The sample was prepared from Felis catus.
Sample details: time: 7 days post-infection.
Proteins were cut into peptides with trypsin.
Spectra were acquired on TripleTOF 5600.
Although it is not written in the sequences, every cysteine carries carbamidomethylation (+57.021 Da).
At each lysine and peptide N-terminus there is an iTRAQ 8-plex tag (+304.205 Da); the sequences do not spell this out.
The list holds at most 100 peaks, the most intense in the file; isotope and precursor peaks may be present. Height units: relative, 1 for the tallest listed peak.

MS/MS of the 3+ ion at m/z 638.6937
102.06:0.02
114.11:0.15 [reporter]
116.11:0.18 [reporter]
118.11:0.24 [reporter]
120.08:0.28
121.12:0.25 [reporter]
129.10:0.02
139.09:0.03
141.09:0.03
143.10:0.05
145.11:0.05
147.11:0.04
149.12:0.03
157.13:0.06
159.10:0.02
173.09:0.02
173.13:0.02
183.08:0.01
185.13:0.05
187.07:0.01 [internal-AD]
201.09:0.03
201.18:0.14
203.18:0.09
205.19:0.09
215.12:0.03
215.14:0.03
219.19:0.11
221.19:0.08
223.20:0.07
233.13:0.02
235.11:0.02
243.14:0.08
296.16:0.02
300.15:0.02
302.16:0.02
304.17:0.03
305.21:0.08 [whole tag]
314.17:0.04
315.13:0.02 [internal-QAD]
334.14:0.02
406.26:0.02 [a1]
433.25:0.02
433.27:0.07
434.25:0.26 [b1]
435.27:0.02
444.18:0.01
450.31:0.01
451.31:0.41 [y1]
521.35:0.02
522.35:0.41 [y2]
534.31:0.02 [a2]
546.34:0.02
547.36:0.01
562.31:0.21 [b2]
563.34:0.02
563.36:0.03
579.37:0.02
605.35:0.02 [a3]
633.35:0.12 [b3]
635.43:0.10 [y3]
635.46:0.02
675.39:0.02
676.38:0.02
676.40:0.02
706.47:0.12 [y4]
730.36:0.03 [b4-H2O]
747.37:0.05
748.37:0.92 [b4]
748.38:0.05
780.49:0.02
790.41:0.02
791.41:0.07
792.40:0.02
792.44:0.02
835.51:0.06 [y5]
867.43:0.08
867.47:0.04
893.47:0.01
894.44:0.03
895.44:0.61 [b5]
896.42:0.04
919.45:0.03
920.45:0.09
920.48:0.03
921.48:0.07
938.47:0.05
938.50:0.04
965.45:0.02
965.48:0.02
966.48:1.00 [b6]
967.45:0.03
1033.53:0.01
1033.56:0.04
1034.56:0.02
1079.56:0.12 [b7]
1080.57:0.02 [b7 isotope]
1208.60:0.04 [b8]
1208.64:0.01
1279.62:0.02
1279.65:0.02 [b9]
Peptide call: EQADFAIEALAK
Probability correct: 65%
Other possibilities: EQADFALEALAK (30%)
I/L variants: identical fragment masses.